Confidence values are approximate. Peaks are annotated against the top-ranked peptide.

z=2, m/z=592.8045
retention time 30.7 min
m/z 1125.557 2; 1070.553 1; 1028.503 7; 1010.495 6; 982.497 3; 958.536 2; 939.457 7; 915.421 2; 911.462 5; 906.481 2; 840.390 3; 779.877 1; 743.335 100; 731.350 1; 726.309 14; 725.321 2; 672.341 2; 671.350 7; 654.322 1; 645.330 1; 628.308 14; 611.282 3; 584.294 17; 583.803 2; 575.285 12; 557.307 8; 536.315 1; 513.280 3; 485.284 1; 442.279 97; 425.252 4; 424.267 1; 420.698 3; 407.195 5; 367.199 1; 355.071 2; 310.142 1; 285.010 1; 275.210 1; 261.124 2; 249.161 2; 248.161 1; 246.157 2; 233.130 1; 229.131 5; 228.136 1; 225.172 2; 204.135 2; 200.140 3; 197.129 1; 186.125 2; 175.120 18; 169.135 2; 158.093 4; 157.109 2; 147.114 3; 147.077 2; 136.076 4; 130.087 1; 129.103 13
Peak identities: 157.11 -> y1-H2O | 158.09 -> y1-NH3 | 169.14 -> internal PV-CO | 175.12 -> y1 | 197.13 -> internal PV | 200.14 -> internal LN-CO | 228.14 -> internal LN | 229.13 -> y2-NH3 | 246.16 -> y2 | 420.70 -> b7++ | 424.27 -> y4-H2O | 425.25 -> y4-NH3 | 442.28 -> y4 | 485.28 -> a4 | 513.28 -> b4 | 557.31 -> y5 | 583.80 -> prec-H2O++ | 584.29 -> prec-NH3++ | 611.28 -> b5-NH3 | 628.31 -> b5 | 654.32 -> y6-H2O | 725.32 -> b6-H2O | 726.31 -> b6-NH3 | 743.34 -> b6 | 840.39 -> b7 | 911.46 -> a8 | 915.42 -> y8 | 939.46 -> b8 | 982.50 -> a9 | 1010.50 -> b9 | 1028.50 -> y9
Plausible peptides: {"RLNEDDPVAR": 0.99}
Modified residues: none; Chemical formula: C48H81N17O18; Error: -0.1 ppm; Explained intensity: 81%; Bonds covered: 8 of 9; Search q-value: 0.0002; Neutral mass: 1183.594 Da; Stretches of unproven order: N3-E4

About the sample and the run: Cleavage enzyme: trypsin. MS/MS on Orbitrap Fusion, fragmentation by HCD.